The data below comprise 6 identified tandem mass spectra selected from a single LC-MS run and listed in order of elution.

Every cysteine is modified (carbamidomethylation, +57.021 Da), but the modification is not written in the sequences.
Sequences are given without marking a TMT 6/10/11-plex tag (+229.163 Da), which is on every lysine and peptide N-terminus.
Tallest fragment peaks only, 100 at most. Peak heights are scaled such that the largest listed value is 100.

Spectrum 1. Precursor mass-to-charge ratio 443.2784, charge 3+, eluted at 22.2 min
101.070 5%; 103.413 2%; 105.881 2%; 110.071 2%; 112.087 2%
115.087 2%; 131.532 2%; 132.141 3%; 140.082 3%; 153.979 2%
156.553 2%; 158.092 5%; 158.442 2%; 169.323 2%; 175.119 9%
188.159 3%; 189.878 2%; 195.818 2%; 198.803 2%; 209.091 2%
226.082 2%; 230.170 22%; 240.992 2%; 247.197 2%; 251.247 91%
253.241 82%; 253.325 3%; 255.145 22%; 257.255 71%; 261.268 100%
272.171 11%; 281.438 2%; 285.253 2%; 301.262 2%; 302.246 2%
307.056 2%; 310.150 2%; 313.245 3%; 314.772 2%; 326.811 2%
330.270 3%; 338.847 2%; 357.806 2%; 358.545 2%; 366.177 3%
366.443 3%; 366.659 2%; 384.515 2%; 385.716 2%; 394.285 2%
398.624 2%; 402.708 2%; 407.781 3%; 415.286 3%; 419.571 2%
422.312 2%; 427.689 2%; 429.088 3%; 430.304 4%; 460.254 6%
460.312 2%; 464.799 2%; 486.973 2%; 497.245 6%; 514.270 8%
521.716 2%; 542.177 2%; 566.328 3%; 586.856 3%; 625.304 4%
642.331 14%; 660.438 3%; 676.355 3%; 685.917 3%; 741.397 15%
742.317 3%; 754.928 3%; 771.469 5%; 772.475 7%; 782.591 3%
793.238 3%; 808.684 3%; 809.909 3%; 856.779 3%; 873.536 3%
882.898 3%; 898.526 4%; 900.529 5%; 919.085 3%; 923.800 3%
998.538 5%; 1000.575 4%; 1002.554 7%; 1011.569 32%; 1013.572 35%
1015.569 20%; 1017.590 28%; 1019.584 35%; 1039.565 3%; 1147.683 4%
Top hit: KVQNQPR
Probability correct: 0.90
Fragment ions:
175.12 → y1+ +R
272.17 → y2+ +P
514.27 → y4+ +NQ
642.33 → y5+ +Q
741.40 → y6+ +V
407.78 → b3++ +KVQ
464.80 → b4++ +N
158.09 → y1-NH3+
255.15 → y2-NH3+
497.25 → y4-NH3+
625.30 → y5-NH3+
101.07 → imm(Q)
112.09 → imm(R-NH3)
230.17 → cleaved tag

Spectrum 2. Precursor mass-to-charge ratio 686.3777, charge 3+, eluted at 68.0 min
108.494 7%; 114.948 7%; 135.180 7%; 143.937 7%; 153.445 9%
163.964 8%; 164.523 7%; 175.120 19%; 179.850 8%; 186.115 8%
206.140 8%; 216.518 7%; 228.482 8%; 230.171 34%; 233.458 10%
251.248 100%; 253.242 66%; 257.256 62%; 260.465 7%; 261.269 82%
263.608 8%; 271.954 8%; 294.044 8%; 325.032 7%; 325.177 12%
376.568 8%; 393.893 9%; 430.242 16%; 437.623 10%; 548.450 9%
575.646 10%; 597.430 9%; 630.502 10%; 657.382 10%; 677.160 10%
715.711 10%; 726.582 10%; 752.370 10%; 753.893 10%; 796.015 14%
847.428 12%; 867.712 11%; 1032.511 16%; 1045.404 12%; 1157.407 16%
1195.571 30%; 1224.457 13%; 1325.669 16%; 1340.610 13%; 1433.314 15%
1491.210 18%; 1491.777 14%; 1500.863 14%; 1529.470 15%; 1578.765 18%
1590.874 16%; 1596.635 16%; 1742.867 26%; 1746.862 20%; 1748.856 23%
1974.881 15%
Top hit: FKQYGQTQTSPASR
Probability correct: 0.90
Fragment ions:
175.12 → y1+ +R
430.24 → y4+ +PAS
847.43 → y8+
1032.51 → y10+ +GQ
1195.57 → y11+ +Y
230.17 → cleaved tag

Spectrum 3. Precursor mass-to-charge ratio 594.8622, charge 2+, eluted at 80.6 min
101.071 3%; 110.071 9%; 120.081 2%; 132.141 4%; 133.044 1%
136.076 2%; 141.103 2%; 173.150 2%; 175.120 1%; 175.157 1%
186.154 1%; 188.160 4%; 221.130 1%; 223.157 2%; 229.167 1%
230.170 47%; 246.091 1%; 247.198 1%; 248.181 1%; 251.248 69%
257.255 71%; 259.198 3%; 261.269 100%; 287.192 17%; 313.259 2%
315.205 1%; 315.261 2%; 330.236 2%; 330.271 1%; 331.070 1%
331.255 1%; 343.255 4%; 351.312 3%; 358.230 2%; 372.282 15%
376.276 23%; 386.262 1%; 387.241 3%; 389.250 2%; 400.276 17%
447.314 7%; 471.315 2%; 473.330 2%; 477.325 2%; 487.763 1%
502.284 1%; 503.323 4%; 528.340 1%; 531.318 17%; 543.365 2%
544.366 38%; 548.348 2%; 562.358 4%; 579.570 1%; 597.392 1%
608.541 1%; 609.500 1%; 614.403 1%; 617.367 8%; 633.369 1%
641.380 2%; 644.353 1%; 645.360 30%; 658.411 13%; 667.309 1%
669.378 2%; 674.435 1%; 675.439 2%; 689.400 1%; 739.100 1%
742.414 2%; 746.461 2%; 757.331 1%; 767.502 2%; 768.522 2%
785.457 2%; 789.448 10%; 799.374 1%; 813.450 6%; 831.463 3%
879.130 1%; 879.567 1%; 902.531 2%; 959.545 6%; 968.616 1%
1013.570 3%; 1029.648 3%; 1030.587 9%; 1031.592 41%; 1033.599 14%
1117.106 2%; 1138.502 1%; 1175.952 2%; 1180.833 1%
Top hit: GIMNPAK
Probability correct: 0.99
Fragment ions:
376.28 → y1+ +K
447.31 → y2+ +A
544.37 → y3+ +P
658.41 → y4+ +N
789.45 → y5+ +M
902.53 → y6+ +I
287.19 → b1+ +G
400.28 → b2+ +I
531.32 → b3+ +M
645.36 → b4+ +N
742.41 → b5+ +P
813.45 → b6+ +A
641.38 → y4-NH3+
259.20 → a1+
372.28 → a2+
503.32 → a3+
617.37 → a4+
785.46 → a6+
230.17 → cleaved tag

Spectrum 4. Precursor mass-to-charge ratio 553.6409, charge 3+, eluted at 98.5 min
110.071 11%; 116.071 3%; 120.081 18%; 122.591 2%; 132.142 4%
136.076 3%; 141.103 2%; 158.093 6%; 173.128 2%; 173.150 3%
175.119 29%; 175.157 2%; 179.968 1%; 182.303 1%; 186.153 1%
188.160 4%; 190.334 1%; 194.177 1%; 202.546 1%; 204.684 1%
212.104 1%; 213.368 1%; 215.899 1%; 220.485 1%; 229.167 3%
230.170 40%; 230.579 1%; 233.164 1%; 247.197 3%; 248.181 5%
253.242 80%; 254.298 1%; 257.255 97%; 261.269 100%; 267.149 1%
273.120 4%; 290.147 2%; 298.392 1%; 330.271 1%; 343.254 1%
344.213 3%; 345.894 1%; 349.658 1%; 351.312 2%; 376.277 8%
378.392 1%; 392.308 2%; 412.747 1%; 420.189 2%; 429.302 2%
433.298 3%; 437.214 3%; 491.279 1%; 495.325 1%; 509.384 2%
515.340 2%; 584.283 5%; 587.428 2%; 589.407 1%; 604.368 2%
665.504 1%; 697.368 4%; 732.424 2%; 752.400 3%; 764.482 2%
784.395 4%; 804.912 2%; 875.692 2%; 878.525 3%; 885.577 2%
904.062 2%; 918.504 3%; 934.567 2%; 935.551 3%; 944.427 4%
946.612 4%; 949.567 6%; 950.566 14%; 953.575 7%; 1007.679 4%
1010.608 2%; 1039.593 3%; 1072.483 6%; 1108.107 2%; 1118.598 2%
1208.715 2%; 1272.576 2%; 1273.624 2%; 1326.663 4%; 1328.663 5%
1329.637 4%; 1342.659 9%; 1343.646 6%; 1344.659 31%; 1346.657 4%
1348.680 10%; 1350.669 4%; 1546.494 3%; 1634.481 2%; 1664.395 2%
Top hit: KQCSLFFDR
Probability correct: 0.90
Fragment ions:
175.12 → y1+ +R
290.15 → y2+ +D
437.21 → y3+ +F
584.28 → y4+ +F
697.37 → y5+ +L
784.40 → y6+ +S
944.43 → y7+ +C
1072.48 → y8+ +Q
587.43 → b1+ +K
158.09 → y1-NH3+
273.12 → y2-NH3+
420.19 → y3-NH3+
120.08 → imm(F)
230.17 → cleaved tag

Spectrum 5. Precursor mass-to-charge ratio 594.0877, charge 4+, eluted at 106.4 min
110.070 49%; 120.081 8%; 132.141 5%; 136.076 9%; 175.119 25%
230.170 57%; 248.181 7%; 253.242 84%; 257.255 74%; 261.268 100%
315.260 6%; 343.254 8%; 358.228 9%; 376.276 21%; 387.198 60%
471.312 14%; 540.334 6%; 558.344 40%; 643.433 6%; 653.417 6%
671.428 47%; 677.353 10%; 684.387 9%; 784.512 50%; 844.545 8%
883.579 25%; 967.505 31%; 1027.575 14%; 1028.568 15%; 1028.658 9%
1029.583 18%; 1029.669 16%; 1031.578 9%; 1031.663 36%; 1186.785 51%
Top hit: QLSILVHPDKNPADPDR
Probability correct: 0.99
Fragment ions:
175.12 → y1+ +R
387.20 → y3+ +PD
677.35 → y10++
358.23 → b1+ +Q
471.31 → b2+ +L
558.34 → b3+ +S
671.43 → b4+ +I
784.51 → b5+ +L
883.58 → b6+ +V
540.33 → b3-H2O+
653.42 → b4-H2O+
643.43 → a4+
684.39 → PDKN internal
110.07 → imm(H)
230.17 → cleaved tag

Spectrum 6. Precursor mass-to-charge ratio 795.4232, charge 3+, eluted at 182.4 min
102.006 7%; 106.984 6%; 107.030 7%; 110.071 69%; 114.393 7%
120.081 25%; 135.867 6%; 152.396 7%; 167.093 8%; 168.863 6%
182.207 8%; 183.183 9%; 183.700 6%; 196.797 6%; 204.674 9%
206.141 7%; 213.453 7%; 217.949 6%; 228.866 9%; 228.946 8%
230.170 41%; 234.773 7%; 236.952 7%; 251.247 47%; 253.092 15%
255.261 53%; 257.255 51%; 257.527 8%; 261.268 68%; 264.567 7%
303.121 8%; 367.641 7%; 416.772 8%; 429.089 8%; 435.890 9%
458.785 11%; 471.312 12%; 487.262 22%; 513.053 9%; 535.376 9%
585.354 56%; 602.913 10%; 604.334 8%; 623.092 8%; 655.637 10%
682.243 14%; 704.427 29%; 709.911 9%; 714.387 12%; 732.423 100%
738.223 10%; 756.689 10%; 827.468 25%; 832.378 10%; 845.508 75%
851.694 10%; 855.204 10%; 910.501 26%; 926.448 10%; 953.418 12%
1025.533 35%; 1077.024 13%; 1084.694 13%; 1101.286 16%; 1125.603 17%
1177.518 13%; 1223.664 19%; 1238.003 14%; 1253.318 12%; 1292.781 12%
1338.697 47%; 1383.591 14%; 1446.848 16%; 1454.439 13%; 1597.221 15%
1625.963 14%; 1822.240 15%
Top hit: QINFIHDVVDM[+15.9949]LNIGPGTR
Probability correct: 0.90
Fragment ions:
487.26 → y5+
714.39 → y7+ +NI
827.47 → y8+ +L
471.31 → b2+ +QI
585.35 → b3+ +N
732.42 → b4+ +F
845.51 → b5+ +I
1025.53 → y10-CH4SO+
1223.66 → y12-CH4SO+
1338.70 → y13-CH4SO+
704.43 → a4+
110.07 → imm(H)
120.08 → imm(F)
230.17 → cleaved tag

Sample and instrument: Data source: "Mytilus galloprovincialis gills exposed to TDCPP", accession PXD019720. Organism(s): Mytilus galloprovincialis. Mediterranean mussels were exposed for 7 and 28 days to seawater (control), an acetone solvent control, or 10 µg/L of the flame retardant TDCPP, and their gill proteomes were compared. Gill protein pools from the six treatments were labelled with TMT 6-plex, with one pool per treatment in each of three multiplexed experiments. Each experiment was split into eight high-pH reversed-phase fractions. Recorded for this sample: run type: fraction series; material: gills; mixed conditions: control, solvent control (acetone) and TDCPP 10 µg/L at 7 and 28 days; extract: high pH reversed-phase peptide fraction; fraction: fraction 7. The proteins had been digested by trypsin. MS/MS acquired on LTQ Orbitrap Elite.